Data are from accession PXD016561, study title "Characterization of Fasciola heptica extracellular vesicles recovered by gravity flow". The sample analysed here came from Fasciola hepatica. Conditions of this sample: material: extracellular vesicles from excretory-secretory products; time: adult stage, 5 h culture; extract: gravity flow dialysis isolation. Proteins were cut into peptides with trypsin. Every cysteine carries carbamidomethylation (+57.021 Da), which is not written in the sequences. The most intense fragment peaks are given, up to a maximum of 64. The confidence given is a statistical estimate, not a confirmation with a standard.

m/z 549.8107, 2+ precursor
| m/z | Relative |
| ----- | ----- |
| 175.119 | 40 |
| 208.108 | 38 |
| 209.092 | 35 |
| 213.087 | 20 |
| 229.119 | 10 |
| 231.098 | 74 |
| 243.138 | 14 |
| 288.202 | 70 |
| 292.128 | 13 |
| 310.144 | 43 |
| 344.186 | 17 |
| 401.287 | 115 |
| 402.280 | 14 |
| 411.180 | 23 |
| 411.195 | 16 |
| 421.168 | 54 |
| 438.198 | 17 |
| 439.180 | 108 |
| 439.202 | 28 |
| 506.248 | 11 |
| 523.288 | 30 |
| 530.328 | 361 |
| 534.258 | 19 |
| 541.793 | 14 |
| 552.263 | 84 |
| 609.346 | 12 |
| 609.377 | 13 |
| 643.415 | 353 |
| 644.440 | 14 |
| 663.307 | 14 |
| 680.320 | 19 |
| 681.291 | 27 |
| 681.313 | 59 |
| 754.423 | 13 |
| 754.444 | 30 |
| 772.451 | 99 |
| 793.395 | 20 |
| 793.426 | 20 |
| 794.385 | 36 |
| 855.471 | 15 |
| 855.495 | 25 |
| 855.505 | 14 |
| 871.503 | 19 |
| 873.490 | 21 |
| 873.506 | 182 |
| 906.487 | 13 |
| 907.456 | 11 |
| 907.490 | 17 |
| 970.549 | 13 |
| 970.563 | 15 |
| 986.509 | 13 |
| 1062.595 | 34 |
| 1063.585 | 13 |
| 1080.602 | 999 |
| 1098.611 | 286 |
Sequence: QPTELELLR [high]
Calculated monoisotopic mass: 1097.6081 Da; Error: -1.1 ppm; Bond coverage: 8 of 8; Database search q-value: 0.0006; Protein: Synaptosomal-associated protein 25 (D915_003607, A0A4E0RUA2); Position in protein: 8-16; Protein's organism: Fasciola hepatica; Order not fixed by the main ion series: none
Fragment ions:
ion	m/z
y(1)	175.119
y(2)	288.202
y(3)	401.287
y(4)	530.328
y(5)	643.415
y(6)	772.451
y(7)	873.506
y(8)	970.563
y(6)-H2O	754.444
y(7)-H2O	855.495
b(2)-H2O	208.108
b(2)-NH3	209.092
b(3)-NH3	310.144
b(4)-H2O	438.198
b(4)-NH3	439.180
b(5)-NH3	552.263
b(6)-H2O	680.320
b(6)-NH3	681.313
b(7)-H2O	793.395
b(7)-NH3	794.385
b(8)-H2O	906.487
b(8)-NH3	907.490
p	1098.611
int(TE-H2O)	213.087
int(TE)	231.098